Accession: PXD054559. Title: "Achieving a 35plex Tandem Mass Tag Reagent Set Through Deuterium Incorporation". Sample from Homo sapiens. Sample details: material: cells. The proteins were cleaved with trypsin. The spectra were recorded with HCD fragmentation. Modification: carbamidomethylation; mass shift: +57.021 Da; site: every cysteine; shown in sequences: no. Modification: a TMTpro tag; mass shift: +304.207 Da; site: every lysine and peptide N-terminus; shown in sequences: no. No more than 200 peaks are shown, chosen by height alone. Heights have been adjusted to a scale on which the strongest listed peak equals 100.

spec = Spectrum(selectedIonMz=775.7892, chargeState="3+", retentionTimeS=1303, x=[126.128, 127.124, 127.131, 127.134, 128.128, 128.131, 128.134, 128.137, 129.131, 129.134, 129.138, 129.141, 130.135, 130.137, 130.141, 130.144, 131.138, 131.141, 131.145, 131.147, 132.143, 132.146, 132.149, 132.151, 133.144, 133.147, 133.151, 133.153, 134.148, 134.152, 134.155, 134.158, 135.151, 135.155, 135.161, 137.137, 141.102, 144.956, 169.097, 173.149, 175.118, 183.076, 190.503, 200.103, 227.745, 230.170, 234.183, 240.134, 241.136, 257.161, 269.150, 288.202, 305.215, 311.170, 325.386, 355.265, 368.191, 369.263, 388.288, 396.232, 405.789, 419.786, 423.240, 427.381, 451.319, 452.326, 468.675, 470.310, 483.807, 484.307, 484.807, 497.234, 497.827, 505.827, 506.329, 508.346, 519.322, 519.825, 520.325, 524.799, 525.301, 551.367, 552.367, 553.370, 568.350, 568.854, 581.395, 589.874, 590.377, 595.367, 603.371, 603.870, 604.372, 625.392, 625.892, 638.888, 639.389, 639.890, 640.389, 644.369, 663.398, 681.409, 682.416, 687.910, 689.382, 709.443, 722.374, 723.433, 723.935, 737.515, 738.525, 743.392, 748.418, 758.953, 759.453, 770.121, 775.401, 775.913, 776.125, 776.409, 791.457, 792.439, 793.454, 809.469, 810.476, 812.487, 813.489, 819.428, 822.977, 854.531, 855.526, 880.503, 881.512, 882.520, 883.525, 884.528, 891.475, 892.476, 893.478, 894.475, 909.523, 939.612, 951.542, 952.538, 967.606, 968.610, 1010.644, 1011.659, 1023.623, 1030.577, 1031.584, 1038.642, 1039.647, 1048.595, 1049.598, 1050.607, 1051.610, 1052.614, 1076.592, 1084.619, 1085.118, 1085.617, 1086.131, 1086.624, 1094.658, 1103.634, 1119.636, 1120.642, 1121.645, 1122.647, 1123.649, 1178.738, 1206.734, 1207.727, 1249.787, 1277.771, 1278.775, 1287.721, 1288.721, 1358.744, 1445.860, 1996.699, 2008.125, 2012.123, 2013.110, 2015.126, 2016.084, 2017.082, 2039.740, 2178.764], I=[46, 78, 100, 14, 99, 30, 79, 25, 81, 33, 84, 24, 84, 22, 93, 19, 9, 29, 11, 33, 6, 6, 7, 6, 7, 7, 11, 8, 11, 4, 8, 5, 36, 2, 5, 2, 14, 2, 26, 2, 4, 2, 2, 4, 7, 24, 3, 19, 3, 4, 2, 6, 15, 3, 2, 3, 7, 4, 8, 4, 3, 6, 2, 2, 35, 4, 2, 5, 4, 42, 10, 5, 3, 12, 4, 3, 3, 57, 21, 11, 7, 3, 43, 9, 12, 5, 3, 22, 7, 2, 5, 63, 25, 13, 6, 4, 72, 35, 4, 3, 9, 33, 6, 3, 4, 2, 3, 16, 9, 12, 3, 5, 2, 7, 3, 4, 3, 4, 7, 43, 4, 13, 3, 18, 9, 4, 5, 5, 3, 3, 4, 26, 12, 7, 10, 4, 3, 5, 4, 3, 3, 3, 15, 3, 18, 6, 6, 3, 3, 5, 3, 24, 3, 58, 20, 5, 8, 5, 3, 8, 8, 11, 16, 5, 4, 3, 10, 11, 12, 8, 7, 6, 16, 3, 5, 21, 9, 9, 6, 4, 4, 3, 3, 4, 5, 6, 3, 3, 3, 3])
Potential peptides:
- KTEAPAAPAAQETK: 0.99
Calculated monoisotopic mass: 2324.3521 Da
Precursor error: -2.7 ppm
From protein: Brain acid soluble protein 1 (BASP1, P80723)
Position in protein: 150-163
Taxon: Homo sapiens
Interpreted peaks:
- tag reporter, 126.128
- tag reporter, 127.124
- tag reporter, 127.131
- tag reporter, 127.134
- tag reporter, 128.128
- tag reporter, 128.131
- tag reporter, 128.134
- tag reporter, 128.137
- tag reporter, 129.131
- tag reporter, 129.134
- tag reporter, 129.138
- tag reporter, 129.141
- tag reporter, 130.135
- tag reporter, 130.137
- tag reporter, 130.141
- tag reporter, 130.144
- tag reporter, 131.138
- tag reporter, 131.141
- tag reporter, 131.145
- tag reporter, 131.147
- tag reporter, 132.143
- tag reporter, 132.146
- tag reporter, 132.149
- tag reporter, 132.151
- tag reporter, 133.144
- tag reporter, 133.147
- tag reporter, 133.151
- tag reporter, 133.153
- tag reporter, 134.148
- tag reporter, 134.152
- tag reporter, 134.155
- tag reporter, 134.158
- tag reporter, 135.151
- tag reporter, 135.155
- tag reporter, 135.161
- AP-CO internal, 141.102
- AP internal, 169.097
- AQ internal, 200.103
- APA internal, 240.134
- APA internal iso1, 241.136
- cleaved tag, 305.215
- APAA internal, 311.170
- PAAQ internal, 368.191
- b1++, 369.263
- y4-H2O++, 396.232
- b2++, 419.786
- y1+, 451.319
- y1+ iso1, 452.326
- b3++, 484.307
- b3++ iso1, 484.807
- PAAQE internal, 497.234
- b4++, 519.825
- b4++ iso1, 520.325
- y7++, 524.799
- y7++ iso1, 525.301
- y2+, 552.367
- y2+ iso1, 553.370
- b5++, 568.350
- b5++ iso1, 568.854
- b6++, 603.870
- b6++ iso1, 604.372
- b7++, 639.389
- b7++ iso1, 639.890
- b7++ iso2, 640.389
- y10++, 644.369
- y3-H2O+, 663.398
- y3+, 681.409
- y3+ iso1, 682.416
- b8++, 687.910
- b9++, 723.433
- b9++ iso1, 723.935
- b1+, 737.515
- b1+ iso1, 738.525
- b10++, 758.953
- b10++ iso1, 759.453
- p-NH3+++, 770.121
- y4-H2O+, 791.457
- y4-NH3+, 792.439
- y4+, 809.469
- y4+ iso1, 810.476
- b11++, 822.977
- y5+, 880.503
- y5+ iso1, 881.512
- y5+ iso2, 882.520
- a3+, 939.612
- y6+, 951.542
- y6+ iso1, 952.538
- b3+, 967.606
- b3+ iso1, 968.610
- a4+, 1010.644
- y7-H2O+, 1030.577
- y7-H2O+ iso1, 1031.584
- b4+, 1038.642
- b4+ iso1, 1039.647
- y7+, 1048.595
- y7+ iso1, 1049.598
- y7+ iso2, 1050.607
- y8+, 1119.636
- y8+ iso1, 1120.642
- y8+ iso2, 1121.645
- y8+ iso3, 1122.647
- a6+, 1178.738
- b6+, 1206.734
- b6+ iso1, 1207.727
- b7+, 1277.771
- b7+ iso1, 1278.775
- y10+, 1287.721
- y10+ iso1, 1288.721
- b9+, 1445.860